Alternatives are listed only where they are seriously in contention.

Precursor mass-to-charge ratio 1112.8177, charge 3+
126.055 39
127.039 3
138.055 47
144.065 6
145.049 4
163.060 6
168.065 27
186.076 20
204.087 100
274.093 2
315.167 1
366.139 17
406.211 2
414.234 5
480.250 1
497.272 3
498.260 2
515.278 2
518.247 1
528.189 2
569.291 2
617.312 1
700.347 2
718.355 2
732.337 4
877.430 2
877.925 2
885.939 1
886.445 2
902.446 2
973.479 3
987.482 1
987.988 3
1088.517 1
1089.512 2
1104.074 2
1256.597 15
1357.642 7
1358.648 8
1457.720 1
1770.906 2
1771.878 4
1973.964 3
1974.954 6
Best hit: ISNVTPADAGIYYC[Carbamidomethyl]VK carrying about 1566 Da of N-glycan of unsettled composition
How sure: high, 90%
Not ruled out: n/a
Precursor neutral mass: 3335.431 Da
Explained peaks: y(3) = 406.211, y(5) = 732.337, y(7) = 902.446, y(8) = 973.479, y(11) = 1256.597, y(12) = 1357.642, b(3) = 315.167, b(4) = 414.234, b(5) = 515.278, b(5)-18 = 497.272, HexNAc fragment oxonium = 138.055, HexNAc fragment oxonium = 144.065, HexNAc-2H2O oxonium = 168.065, HexNAc-H2O oxonium = 186.076, HexNAc oxonium = 204.087, HexHexNAc oxonium = 366.139, Hex2HexNAc oxonium = 528.189, Y0^2 = 885.939, Y1^2 = 987.482, Y1 = 1973.964, Y0^2 M+1 = 886.445, y(12) M+1 = 1358.648, Y1 M+1 = 1974.954

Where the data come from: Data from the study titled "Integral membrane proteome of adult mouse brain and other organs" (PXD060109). Sample from Mus musculus. Experimental condition: genotype: wild type; material: forebrain; extract: integral membrane fraction (carbonate-extracted); time: adult. Cleaved with trypsin.